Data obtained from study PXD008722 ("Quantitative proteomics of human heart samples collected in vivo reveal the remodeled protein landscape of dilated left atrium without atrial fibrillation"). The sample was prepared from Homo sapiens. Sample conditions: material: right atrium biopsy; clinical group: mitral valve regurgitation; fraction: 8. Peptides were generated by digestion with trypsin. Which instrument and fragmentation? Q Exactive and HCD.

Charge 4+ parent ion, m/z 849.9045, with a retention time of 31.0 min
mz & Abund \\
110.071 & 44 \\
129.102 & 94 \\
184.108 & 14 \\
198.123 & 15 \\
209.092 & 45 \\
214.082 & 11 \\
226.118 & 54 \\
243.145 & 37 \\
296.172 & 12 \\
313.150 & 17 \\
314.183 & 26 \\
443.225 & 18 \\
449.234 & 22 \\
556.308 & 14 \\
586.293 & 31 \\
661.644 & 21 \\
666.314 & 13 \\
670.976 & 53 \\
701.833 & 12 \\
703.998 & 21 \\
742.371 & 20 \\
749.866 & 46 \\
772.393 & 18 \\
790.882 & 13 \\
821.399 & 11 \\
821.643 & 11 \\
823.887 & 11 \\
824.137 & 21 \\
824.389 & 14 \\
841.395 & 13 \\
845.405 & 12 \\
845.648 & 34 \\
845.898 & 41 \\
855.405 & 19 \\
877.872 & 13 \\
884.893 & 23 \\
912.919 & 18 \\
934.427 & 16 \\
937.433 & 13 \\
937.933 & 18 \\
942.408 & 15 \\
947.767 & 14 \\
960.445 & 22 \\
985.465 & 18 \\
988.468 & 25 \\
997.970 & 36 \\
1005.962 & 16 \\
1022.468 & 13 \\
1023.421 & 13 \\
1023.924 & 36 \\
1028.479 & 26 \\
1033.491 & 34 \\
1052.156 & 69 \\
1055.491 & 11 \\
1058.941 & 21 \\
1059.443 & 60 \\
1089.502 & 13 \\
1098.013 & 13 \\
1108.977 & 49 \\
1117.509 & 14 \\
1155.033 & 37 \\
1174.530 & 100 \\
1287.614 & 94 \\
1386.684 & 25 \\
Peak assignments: 449.234 is y5+ | 586.293 is y6+ +H | 772.393 is y8+ +SV | 988.468 is y10+ +SE | 1117.509 is y11+ +E | 1174.530 is y12+ +G | 1287.614 is y13+ +I | 1386.684 is y14+ +V | 790.882 is y16++ +GH | 855.405 is y17++ +E | 912.919 is y18++ +D | 997.970 is y20++ +GI | 1033.491 is y21++ +A | 1098.013 is y22++ +E | 1155.033 is y23++ +N | 947.767 is y28+++ | 985.465 is y29+++ +L | 1028.479 is y30+++ +E | 1052.156 is y31+++ +A | 243.145 is b2+ +NK | 314.183 is b3+ +A | 443.225 is b4+ +E | 556.308 is b5+ +L | 742.371 is b7+ +AD | 960.445 is b9+ +SM | 666.314 is b12++ +KNE | 701.833 is b13++ +A | 937.433 is b18++ | 1005.962 is b19++ +H | 670.976 is b19+++ | 1055.491 is b20++ +V | 703.998 is b20+++ | 129.102 is y1-H2O+ | 1089.502 is y22-NH3++ | 226.118 is b2-NH3+ | 296.172 is b3-H2O+ | 845.405 is precursor-H2O++++ | 845.648 is precursor-NH3++++ | 110.071 is immonium H | 845.898 is precursor-NH3++++ M+1 | 937.933 is b18++ M+1
What it could be:
#1 NKAELADSMKNEAGIDEGHVIGESESVHSGASK	99%
Elemental formula: C139H226N42O55S; Monoisotopic mass: 3395.5899 Da; Share of listed intensity explained: 71%; Bonds covered: 22 of 32; From protein: Isoform 4 of Microtubule-associated protein 4 (MAP4, P27816-4); Neutral mass: 3395.589 Da; Stretches of unproven order: N1-K2, A6-D7, S8-M9, G14-I15, S24-E25, S26-V27, S29-K33